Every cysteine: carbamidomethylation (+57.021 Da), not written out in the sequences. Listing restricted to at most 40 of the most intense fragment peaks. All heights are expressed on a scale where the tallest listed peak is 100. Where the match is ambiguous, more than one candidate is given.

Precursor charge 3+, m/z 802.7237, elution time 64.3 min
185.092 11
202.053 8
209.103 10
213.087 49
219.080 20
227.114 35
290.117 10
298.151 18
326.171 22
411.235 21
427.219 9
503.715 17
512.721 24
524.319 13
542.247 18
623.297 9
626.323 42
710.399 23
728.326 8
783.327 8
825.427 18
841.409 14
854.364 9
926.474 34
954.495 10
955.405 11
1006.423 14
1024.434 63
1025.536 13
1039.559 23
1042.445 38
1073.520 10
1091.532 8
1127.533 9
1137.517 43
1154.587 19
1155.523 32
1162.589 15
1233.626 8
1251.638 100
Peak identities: 185.092 -> PD-CO internal | 209.103 -> y2-H2O | 213.087 -> PD internal | 219.080 -> b2 | 227.114 -> y2 | 290.117 -> b3 | 298.151 -> y3 | 326.171 -> IPD internal | 411.235 -> y4 | 427.219 -> PDLT internal | 512.721 -> b10-H2O²⁺ | 524.319 -> y5 | 542.247 -> PDLTD internal | 623.297 -> b6 | 626.323 -> y11²⁺ | 710.399 -> y6 | 728.326 -> PDLTDW internal | 783.327 -> b7 | 825.427 -> y7 | 854.364 -> b8 | 926.474 -> y8 | 955.405 -> b9 | 1024.434 -> b10-H2O | 1039.559 -> y9 | 1042.445 -> b10 | 1091.532 -> b11-CH4SO | 1127.533 -> a11 | 1137.517 -> b11-H2O | 1154.587 -> y10 | 1155.523 -> b11 | 1233.626 -> y11-H2O | 1251.638 -> y11
Top candidate: AM(ox)APVHCATSIPDLTDWLLAHA (confident)
Modified residues: oxidation on M2; Precursor error: -0.6 ppm; Explained intensity: 88%; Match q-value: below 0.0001; Protein's organism: Cupriavidus necator; Order not fixed by the main ion series: A1-M2, P4-H6, H21-A22

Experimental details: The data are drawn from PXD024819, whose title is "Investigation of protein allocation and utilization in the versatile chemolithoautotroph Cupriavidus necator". The sample comes from Cupriavidus necator H16. Conditions of this sample: strain: H16 (DSM 428); genome: GCA_000009285.2; material: whole cells; setting: chemostat steady state; medium: minimal medium, ammonium limitation (fructose carbon source); dilution rate: 0.25 per hour. The protease used was trypsin. Setup: Q Exactive HF, HCD.